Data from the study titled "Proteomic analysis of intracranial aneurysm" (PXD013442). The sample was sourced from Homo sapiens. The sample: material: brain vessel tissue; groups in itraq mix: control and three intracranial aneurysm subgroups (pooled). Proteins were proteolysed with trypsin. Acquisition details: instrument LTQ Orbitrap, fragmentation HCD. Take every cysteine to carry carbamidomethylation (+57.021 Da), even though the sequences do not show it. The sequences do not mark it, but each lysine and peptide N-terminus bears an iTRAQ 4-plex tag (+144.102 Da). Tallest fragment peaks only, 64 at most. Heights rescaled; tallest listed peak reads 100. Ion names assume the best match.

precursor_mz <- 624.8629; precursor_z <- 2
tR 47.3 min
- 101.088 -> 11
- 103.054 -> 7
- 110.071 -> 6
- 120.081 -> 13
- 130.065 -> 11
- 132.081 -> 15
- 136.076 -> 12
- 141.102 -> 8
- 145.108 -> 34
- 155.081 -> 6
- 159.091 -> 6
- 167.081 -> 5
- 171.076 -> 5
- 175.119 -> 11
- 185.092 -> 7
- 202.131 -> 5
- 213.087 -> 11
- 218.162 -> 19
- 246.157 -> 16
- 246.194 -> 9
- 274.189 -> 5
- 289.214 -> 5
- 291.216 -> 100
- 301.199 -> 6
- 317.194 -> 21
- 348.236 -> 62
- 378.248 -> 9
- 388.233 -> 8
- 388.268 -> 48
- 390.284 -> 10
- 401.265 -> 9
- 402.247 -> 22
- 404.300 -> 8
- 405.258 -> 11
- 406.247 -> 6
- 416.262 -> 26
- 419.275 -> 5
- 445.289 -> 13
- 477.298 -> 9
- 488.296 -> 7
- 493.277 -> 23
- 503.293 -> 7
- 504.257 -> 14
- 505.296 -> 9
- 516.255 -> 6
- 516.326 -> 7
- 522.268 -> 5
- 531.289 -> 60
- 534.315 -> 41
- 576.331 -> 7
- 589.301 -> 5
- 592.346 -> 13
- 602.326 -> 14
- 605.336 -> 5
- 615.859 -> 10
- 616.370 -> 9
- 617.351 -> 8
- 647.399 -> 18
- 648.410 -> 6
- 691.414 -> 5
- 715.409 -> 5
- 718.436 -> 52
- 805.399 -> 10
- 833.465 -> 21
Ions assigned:
y1 +K: 291.216
y2 +G: 348.236
y3 +W: 534.315
y4 +L: 647.399
y5 +A: 718.436
y6 +N(+0.98): 833.465
b1 +T: 246.157
b2 +A: 317.194
b3 +V: 416.262
b4 +N(+0.98): 531.289
b5 +A: 602.326
b6 +L: 715.409
y1-NH3: 274.189
a1: 218.162
a3: 388.268
a4: 503.293
precursor-H2O++: 615.859
imm. W: 159.091
whole tag: 145.108
Best hit: TAVN(+0.98)ALWGK
Probability: 0.99
Next best: n/a
Molecular formula: C52[13C]6H93N13[15N]2O15
Theoretical neutral mass: 1247.7118 Da
Error: -0.4 ppm
Backbone bonds with an ion: 8 of 8
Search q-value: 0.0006
Protein: Hemoglobin subunit delta (HBD, P02042)
Taxon: Homo sapiens
Residues the ladder does not order: none